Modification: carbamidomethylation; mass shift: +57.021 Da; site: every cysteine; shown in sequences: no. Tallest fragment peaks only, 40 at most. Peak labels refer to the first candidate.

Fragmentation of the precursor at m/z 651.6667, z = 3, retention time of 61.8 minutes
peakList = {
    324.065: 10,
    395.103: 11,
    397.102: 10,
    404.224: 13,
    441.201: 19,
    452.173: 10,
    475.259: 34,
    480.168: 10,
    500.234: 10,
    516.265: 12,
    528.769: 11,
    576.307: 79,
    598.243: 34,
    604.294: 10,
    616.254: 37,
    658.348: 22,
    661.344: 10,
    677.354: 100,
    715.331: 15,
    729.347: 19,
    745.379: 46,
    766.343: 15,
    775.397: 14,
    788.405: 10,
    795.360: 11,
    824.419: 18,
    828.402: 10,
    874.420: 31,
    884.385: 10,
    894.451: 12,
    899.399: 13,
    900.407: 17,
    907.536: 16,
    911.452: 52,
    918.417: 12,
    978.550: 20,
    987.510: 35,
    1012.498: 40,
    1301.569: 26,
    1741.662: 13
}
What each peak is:
  404.224 y4
  475.259 y5
  576.307 y6
  677.354 y7
  824.419 y8
  911.452 y9
  1012.498 y10
  828.402 b8
  616.254 internal PSESNT
Sequence: VLPSESNTLTSFTTASAAR
Assignment confidence: 90%
Modified residues: none
Theoretical neutral mass: 1951.9851 Da
Precursor mass error: -3.5 ppm
Share of listed intensity explained: 43%
Bond coverage: 8 of 18
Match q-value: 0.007
Neutral mass: 1951.978 Da
Residues the ladder does not order: V1-T8, S16-R19

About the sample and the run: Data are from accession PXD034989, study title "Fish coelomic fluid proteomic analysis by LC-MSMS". Digestion enzyme: trypsin. The instrument in this experiment was timsTOF Pro.